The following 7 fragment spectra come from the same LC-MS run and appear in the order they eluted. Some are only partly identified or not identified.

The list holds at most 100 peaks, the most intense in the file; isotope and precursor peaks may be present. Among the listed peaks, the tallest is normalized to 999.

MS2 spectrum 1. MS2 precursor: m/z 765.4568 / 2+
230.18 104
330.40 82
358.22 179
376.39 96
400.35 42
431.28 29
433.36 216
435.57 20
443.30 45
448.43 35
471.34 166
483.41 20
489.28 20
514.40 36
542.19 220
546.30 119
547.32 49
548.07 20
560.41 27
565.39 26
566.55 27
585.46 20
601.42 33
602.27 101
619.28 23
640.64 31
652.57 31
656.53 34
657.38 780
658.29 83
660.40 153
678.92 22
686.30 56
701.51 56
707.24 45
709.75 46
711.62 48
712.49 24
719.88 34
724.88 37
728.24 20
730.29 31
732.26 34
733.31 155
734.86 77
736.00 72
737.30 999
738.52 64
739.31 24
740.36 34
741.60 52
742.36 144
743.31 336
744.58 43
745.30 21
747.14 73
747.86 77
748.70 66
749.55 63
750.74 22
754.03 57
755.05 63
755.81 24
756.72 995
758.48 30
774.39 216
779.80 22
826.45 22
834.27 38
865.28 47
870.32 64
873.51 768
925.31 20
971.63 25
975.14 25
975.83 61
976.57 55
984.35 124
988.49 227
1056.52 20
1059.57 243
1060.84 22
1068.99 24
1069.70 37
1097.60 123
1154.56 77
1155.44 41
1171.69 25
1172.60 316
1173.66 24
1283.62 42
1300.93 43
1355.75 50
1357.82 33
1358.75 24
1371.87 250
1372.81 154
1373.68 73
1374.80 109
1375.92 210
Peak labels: 376.39 [y1] | 433.36 [y2] | 546.30 [y3] | 660.40 [y4] | 774.39 [y5] | 873.51 [y6] | 988.49 [y7] | 1059.57 [y8] | 1172.60 [y9] | 358.22 [b1] | 471.34 [b2] | 542.19 [b3] | 657.38 [b4] | 870.32 [b6] | 984.35 [b7] | 1097.60 [b8] | 330.40 [a1] | 443.30 [a2] | 514.40 [a3] | 756.72 [p-H2O^2] | 547.32 [y3 M+1] | 658.29 [b4 M+1] | 1173.66 [y9 M+1]
Match: [TMT6plex]-QLADVNNLGK[TMT6plex] - firm
Calculated monoisotopic mass: 1528.8979 Da; Mass error: +0.8 ppm; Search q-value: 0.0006; Observed mass: 1528.899 Da

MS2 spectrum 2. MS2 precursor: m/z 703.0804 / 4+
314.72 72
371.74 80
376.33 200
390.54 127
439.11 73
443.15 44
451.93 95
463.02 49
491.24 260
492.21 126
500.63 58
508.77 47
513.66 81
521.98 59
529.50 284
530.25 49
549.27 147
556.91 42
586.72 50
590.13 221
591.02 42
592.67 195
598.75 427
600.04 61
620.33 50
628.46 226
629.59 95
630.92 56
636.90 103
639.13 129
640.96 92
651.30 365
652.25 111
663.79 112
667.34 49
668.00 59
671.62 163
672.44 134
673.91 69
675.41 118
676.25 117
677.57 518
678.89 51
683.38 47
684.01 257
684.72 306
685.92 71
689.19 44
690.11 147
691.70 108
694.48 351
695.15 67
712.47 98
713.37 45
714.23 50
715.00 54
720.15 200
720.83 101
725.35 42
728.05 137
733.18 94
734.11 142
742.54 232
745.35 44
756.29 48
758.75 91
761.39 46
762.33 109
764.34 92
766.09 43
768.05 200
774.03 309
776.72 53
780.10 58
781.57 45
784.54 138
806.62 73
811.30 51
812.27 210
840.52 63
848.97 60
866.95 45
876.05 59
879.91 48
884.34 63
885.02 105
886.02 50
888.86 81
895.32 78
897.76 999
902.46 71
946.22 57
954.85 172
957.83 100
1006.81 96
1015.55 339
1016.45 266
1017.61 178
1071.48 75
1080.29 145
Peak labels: 376.33 [y1] | 491.24 [y2] | 651.30 [y3] | 895.32 [y5] | 640.96 [y8^2] | 684.72 [y9^2] | 734.11 [y10^2] | 784.54 [y11^2] | 848.97 [y12^2] | 897.76 [y13^2] | 529.50 [b3] | 628.46 [b4] | 742.54 [b5] | 902.46 [b6] | 1015.55 [b16^2] | 1080.29 [b17^2] | 629.59 [b4 M+1] | 652.25 [y3 M+1]
Match: [TMT6plex]-TVVVNC[Carbamidomethyl]NPETVSTDFDEC[Carbamidomethyl]DK[TMT6plex] + a sodium ion in place of a proton (+21.982 Da) (site open) - good
Observed mass: 2808.292 Da

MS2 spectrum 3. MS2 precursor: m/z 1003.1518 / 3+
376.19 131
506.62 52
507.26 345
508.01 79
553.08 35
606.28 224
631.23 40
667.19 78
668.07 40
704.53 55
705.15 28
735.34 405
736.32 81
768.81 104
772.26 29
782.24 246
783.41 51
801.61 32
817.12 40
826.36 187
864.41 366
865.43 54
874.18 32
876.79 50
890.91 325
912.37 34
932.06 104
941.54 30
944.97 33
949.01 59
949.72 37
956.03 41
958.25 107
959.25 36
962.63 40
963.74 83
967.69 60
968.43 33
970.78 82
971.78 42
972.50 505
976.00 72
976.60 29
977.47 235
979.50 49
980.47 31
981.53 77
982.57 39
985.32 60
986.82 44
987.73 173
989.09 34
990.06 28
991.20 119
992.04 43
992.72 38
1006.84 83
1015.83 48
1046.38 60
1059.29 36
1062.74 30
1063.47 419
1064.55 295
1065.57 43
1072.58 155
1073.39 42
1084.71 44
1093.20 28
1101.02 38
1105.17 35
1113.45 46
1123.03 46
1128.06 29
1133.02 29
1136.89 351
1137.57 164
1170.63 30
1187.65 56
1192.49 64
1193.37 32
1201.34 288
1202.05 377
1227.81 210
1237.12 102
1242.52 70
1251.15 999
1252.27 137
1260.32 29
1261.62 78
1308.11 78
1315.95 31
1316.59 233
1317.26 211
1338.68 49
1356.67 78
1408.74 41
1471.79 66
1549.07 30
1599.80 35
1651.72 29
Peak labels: 376.19 [y1] | 507.26 [y2] | 606.28 [y3] | 735.34 [y4] | 864.41 [y5] | 977.47 [y6] | 1064.55 [y7] | 1356.67 [y9] | 1471.79 [y10] | 1599.80 [y11] | 981.53 [y14^2] | 1113.45 [y16^2] | 782.24 [b5] | 1046.38 [b7] | 1261.62 [b9] | 631.23 [b9^2] | 1408.74 [b10] | 768.81 [b11^2] | 1651.72 [b12] | 826.36 [b12^2] | 890.91 [b13^2] | 972.50 [b14^2] | 1015.83 [b15^2] | 1072.58 [b16^2] | 1136.89 [b17^2] | 1201.34 [b18^2] | 1251.15 [b19^2] | 1316.59 [b20^2] | 1338.68 [y9-H2O] | 1006.84 [b15-H2O^2] | 1063.47 [y15^2 or b16-H2O^2] | 783.41 [b5 M+1] | 1065.57 [y7 M+1]
Match: [TMT6plex]-HSVNN[Deamidated]TYSQFQDEYSLEEVMK[TMT6plex] - tentative; alternatively [TMT6plex]-HSVN[Deamidated]NTYSQFQDEYSLEEVMK[TMT6plex] - tentative
Same sequence; the site is what is uncertain.
Observed mass: 3006.434 Da

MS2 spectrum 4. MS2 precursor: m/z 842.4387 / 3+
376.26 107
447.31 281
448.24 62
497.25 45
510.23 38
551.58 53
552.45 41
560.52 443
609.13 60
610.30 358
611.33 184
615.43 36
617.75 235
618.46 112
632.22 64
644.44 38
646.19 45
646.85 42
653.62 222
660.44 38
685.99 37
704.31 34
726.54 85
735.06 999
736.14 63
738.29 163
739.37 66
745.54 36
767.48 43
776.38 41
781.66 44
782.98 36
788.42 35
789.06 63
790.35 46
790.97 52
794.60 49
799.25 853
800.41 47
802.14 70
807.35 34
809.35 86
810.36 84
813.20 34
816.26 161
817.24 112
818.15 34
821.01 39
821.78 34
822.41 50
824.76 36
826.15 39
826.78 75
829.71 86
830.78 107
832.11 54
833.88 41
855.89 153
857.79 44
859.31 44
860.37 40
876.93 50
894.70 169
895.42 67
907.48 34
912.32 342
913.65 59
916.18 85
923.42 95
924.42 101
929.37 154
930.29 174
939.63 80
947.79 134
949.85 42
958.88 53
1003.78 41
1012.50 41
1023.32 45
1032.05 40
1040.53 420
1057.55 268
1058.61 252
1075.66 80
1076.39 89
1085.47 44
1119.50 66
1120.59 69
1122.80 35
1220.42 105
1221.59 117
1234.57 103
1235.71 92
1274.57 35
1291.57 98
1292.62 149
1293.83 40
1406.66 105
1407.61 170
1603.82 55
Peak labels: 376.26 [y1] | 447.31 [y2] | 610.30 [y3] | 738.29 [y4] | 809.35 [y5] | 923.42 [y6] | 1119.50 [y8] | 560.52 [y8^2] | 1234.57 [y9] | 617.75 [y9^2] | 653.62 [y10^2] | 735.06 [y11^2] | 799.25 [y12^2] | 855.89 [y13^2] | 912.32 [y14^2] | 947.79 [y15^2] | 632.22 [b5] | 816.26 [b7] | 929.37 [b8] | 1057.55 [b9] | 1220.42 [b10] | 1291.57 [b11] | 1406.66 [b12] | 894.70 [b16^2] | 1075.66 [b19^2] | 448.24 [y2 M+1] | 611.33 [y3 M+1] | 739.37 [y4 M+1] | 1235.71 [y9 M+1]
Match: NNQFQALLQYADPVNAQYAK[TMT6plex] - firm
Calculated monoisotopic mass: 2524.2913 Da; Mass error: +1.2 ppm; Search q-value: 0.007; Observed mass: 2524.294 Da

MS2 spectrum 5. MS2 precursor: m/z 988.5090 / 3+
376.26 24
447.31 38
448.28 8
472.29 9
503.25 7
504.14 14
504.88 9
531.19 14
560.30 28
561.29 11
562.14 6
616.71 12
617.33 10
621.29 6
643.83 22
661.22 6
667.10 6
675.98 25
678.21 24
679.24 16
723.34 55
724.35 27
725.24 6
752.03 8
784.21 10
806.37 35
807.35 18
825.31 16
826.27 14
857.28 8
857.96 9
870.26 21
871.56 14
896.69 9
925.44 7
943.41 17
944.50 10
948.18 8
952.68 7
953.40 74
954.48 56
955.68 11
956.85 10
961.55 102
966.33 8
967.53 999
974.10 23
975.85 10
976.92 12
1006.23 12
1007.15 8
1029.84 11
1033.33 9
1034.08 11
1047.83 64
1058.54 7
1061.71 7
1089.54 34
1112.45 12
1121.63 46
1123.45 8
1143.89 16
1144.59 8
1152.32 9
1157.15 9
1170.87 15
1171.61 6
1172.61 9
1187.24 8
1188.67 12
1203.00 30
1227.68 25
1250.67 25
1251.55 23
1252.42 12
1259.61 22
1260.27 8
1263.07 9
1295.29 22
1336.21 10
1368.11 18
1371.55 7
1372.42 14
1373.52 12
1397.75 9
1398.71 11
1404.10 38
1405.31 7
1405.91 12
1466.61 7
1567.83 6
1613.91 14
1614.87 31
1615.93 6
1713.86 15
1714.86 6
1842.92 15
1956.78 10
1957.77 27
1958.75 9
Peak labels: 376.26 [y1] | 447.31 [y2] | 560.30 [y3] | 723.34 [y4] | 675.98 [y9^2] | 678.21 [b4] | 953.40 [b6] | 1250.67 [b9] | 1203.00 [b18^2] | 448.28 [y2 M+1] | 561.29 [y3 M+1] | 954.48 [b6 M+1]
Match: [TMT6plex]-PGFFFQPTVFTDVEDHM[Oxidation]YIAK[TMT6plex] - firm
Calculated monoisotopic mass: 2962.4981 Da; Mass error: +2.4 ppm; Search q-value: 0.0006; Observed mass: 2962.505 Da

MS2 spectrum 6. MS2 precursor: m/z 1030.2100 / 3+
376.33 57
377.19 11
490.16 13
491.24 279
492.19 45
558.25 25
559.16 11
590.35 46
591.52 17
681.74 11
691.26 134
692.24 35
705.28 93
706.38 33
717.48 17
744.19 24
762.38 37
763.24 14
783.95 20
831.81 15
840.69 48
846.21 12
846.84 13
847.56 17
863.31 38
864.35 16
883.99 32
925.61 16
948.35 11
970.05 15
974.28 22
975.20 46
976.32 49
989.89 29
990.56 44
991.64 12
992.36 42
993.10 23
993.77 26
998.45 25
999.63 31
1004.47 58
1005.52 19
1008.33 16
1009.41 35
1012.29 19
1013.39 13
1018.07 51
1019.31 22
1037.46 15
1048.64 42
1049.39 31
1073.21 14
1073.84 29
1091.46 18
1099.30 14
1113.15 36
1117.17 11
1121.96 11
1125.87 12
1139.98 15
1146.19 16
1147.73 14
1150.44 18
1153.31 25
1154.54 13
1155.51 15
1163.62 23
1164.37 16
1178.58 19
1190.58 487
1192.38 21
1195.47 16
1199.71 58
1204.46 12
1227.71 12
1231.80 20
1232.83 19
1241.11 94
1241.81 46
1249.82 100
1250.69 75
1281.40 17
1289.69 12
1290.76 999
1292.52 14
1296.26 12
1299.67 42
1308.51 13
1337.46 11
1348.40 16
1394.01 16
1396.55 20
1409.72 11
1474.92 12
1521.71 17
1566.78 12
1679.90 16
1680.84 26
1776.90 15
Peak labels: 376.33 [y1] | 491.24 [y2] | 590.35 [y3] | 691.26 [y4] | 762.38 [y5] | 863.31 [y6] | 992.36 [y7] | 1192.38 [y20^2] | 558.25 [b4] | 705.28 [b5] | 840.69 [b14^2] | 883.99 [b15^2] | 1048.64 [b18^2] | 1113.15 [b19^2] | 1163.62 [b20^2] | 989.89 [b17-H2O^2] | 1190.58 [b21-H2O^2] | 1241.11 [b22-H2O^2 or b22-NH3^2] | 1249.82 [b22^2 or b10] | 377.19 [y1 M+1] | 492.19 [y2 M+1] | 559.16 [b4 M+1] | 591.52 [y3 M+1] | 692.24 [y4 M+1] | 706.38 [b5 M+1] | 763.24 [y5 M+1] | 864.35 [y6 M+1]
Match: [TMT6plex]-GTGLFPSNFVTTDLSTEVETATVDK[TMT6plex] isolated at M+1 - firm
Calculated monoisotopic mass: 3086.6065 Da; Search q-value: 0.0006; Observed mass: 3087.608 Da (M+1 peak)

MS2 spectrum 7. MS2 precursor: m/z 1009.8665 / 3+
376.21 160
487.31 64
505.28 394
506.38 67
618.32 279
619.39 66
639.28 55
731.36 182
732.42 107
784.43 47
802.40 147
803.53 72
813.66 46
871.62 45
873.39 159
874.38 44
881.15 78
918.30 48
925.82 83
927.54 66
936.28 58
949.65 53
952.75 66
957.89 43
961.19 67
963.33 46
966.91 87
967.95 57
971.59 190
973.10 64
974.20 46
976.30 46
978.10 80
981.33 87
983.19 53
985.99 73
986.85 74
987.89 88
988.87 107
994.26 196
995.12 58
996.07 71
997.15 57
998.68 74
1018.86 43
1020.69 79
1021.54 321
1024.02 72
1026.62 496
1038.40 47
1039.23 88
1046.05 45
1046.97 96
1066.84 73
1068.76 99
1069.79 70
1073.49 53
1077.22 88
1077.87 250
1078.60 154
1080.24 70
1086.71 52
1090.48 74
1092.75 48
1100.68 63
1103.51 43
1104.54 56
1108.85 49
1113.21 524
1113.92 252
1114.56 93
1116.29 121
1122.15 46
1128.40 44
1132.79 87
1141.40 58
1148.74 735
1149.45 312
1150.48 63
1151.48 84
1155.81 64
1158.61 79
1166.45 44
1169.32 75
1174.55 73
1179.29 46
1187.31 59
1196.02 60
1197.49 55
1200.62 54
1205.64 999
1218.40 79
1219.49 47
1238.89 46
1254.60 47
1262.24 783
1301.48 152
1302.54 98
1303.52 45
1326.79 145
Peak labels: 376.21 [y1] | 505.28 [y2] | 618.32 [y3] | 731.36 [y4] | 802.40 [y5] | 873.39 [y6] | 1151.48 [y19^2] | 639.28 [b3] | 1077.87 [b17^2] | 1113.21 [b18^2] | 1148.74 [b19^2] | 1205.64 [b20^2] | 1262.24 [b21^2] | 1326.79 [b22^2] | 784.43 [y5-H2O] | 1021.54 [b16^2 or y17^2] | 506.38 [y2 M+1] | 619.39 [y3 M+1] | 732.42 [y4 M+1] | 803.53 [y5 M+1] | 874.38 [y6 M+1]
Match: [TMT6plex]-M[Oxidation]VYSTC[Carbamidomethyl]SLN[Deamidated]PVEDEAVIAALLEK[TMT6plex] - fair; alternatively [TMT6plex]-M[Oxidation]VYSTC[Carbamidomethyl]SLNPVEDEAVIAALLEK[TMT6plex] isolated at M+1 - speculative
A deamidated peptide is hard to tell from a heavier isotope of the unmodified one.
Observed mass: 3026.578 Da

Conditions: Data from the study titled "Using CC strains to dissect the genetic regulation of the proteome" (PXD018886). The sample was obtained from Mus musculus. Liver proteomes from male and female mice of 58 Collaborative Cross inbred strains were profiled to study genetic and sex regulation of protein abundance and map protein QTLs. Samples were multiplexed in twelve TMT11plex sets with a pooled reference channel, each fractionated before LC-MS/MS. Recorded for this sample: material: liver; strain: Collaborative Cross inbred strains (mixed); mixed: 10 Collaborative Cross mice of both sexes plus pooled reference channel. The digest was prepared with trypsin. The fragmentation method was CID, and the measurements were made on Orbitrap Fusion Lumos. Fragment m/z values are accurate only to about 0.5.